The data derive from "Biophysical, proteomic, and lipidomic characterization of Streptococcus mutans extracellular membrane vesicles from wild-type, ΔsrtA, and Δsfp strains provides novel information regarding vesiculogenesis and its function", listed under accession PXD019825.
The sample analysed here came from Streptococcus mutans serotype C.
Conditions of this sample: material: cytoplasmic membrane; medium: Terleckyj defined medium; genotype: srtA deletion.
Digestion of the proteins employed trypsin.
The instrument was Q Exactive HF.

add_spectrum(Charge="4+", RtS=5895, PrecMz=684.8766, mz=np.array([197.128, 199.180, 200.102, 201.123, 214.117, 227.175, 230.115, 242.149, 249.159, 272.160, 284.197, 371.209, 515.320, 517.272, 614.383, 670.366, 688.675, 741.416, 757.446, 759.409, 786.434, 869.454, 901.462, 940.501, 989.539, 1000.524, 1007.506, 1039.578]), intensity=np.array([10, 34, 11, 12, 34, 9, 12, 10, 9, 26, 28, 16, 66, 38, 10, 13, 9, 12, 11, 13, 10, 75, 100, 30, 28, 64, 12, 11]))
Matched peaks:
y5 517.272
y7 +NK 759.409
b2 +LL 227.175
y7-H2O++ 371.209
a2 199.180
Candidates, best first:
1. LLFSTVSNTAILTM[Oxidation]QDLLNKPASSR, weak
Measured neutral mass: 2735.477 Da